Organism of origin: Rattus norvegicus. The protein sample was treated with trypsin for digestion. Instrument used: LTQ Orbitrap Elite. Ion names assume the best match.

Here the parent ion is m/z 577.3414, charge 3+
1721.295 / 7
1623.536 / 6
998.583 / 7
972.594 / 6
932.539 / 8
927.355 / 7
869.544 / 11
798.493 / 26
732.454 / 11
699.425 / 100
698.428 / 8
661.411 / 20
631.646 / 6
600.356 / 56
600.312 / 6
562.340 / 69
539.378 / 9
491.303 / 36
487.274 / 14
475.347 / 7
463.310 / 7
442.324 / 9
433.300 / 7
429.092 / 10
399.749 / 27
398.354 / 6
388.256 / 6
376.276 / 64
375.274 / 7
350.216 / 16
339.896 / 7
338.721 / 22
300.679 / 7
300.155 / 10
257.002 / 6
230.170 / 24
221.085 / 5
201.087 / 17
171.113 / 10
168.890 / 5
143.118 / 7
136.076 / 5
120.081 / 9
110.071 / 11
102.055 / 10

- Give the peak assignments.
  y(1) 376.276
y(2) 491.303
y(3) 562.340
y(4) 661.411
y(5) 732.454
y(7) 932.539
b(3) 487.274
b(4) 600.356
b(5) 699.425
b(6) 798.493
b(8) 998.583
VA-CO internal 143.118
VA internal 171.113
AE internal 201.087
VAE internal 300.155
immonium E 102.055
whole tag 230.170

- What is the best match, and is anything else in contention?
  (tmt)-DAALVVAEAVADK(tmt), probability 99%

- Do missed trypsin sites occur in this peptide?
  No missed sites.

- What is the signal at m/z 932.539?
  At m/z 932.539 the ion is y(7), which denotes the last 7 residues (AEAVADK), charge 1+.

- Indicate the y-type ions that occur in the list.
  y1, y2, y3, y4, y5 and y7.